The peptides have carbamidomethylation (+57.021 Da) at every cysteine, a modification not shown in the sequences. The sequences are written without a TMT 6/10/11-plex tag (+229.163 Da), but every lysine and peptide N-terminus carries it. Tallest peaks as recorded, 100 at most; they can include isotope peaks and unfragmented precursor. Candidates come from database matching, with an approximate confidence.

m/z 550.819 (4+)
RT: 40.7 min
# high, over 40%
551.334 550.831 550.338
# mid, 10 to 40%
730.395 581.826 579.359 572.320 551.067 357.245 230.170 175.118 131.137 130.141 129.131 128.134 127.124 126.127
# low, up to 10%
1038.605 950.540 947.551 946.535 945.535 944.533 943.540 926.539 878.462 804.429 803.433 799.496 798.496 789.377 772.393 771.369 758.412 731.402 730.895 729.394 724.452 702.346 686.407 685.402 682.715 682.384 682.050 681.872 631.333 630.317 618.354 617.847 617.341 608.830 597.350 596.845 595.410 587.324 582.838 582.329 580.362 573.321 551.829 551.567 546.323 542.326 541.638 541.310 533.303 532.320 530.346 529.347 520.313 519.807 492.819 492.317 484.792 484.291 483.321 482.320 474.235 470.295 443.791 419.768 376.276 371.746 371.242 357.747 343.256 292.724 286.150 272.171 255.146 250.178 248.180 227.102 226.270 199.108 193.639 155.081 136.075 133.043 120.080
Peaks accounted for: y1+ = 175.118, tag reporter = 128.134, tag reporter = 126.127, tag reporter = 127.124, tag reporter = 129.131, tag reporter = 130.141, tag reporter = 131.137, y5+ = 579.359, whole tag = 230.170, y10++ = 581.826, y13++ = 730.395, b4++ = 371.242, b6++ = 484.291, b9++ = 596.845, y11++ = 617.341, y13++ isotope = 730.895, b7++ = 519.807, b2-NH3+ = 482.320, y5+ isotope = 580.362, b4-NH3+ = 724.452, y10++ isotope = 582.329, b6++ isotope = 484.792, internal-EP = 227.102, b9++ isotope = 597.350, y11++ isotope = 617.847, y12++ = 681.872, b12+++ = 541.310, y13++ 2nd isotope = 731.402, b4++ isotope = 371.746, b7++ isotope = 520.313, b3-NH3+ = 595.410, y2-NH3+ = 255.146, y2+ = 272.171, internal-PG = 155.081, internal-EP-CO = 199.108, b7+ = 1038.605, y7-NH3+ = 878.462, b5++ = 419.768, y9++ = 533.303, b1++ = 193.639, y11-NH3++ = 608.830, Imm-C(cam) = 133.043, b6-NH3+ = 950.540, parent-H2O++++ = 546.323, b2++ = 250.178, b2-NH3+ isotope = 483.321, y11++ 2nd isotope = 618.354
Best hit: RLLEPEAPGLCRPPLPR
Reliability: 99%
Runners-up: none
Modifications: only the fixed ones
Elemental formula: C95[13C]4H167N28[15N]O25S
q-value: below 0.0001

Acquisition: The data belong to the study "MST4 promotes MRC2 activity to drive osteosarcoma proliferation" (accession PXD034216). Sample organism: Homo sapiens. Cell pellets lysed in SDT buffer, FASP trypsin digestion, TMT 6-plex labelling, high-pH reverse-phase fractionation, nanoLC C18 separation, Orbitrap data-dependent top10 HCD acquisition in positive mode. Sample conditions: strain: SaOS-2; material: osteosarcoma cells; tmt mix: MST4 overexpression and empty vector control, three replicates each. The digest was prepared with trypsin. Fragment spectra were generated by HCD and measured on Orbitrap Fusion.